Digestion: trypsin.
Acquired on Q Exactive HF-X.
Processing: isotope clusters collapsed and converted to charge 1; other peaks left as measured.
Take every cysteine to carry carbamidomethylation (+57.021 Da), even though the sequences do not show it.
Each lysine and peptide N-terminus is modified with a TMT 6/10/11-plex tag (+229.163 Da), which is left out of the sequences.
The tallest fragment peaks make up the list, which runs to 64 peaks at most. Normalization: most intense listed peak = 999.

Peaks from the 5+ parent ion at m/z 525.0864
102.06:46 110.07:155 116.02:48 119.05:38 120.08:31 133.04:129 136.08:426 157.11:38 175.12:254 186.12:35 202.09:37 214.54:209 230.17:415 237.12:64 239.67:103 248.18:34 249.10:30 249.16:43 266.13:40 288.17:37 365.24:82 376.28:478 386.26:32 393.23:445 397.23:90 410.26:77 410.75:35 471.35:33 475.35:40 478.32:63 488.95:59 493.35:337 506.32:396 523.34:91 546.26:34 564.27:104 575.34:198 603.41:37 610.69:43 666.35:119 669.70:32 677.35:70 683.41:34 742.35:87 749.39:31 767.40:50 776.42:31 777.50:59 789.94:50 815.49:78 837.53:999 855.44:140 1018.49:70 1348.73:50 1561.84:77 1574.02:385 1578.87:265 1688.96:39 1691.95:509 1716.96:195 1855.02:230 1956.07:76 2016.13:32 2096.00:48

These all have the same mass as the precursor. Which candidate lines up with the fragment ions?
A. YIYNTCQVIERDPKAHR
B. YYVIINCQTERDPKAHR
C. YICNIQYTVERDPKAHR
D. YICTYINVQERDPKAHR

D
Matched b and y ions stand at 4 for A, 3 for B, 6 for C and 12 for D.

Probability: 99%
Marked peaks:
102.06  imm. E
110.07  imm. H
133.04  imm. C(cam)
136.08  imm. Y
157.11  y1-H2O+
175.12  y1+
230.17  whole tag
365.24  a1+
393.23  b1+
410.75  y5-NH3++
478.32  a2+
488.95  y10+++
506.32  b2+
666.35  b3+
749.39  b4-H2O+
767.40  b4+
789.94  y11++
837.53  y5+
1348.73  y9-NH3+
1561.84  y11-NH3+
1578.87  y11+
1691.95  y12+
1855.02  y13+
1956.07  y14+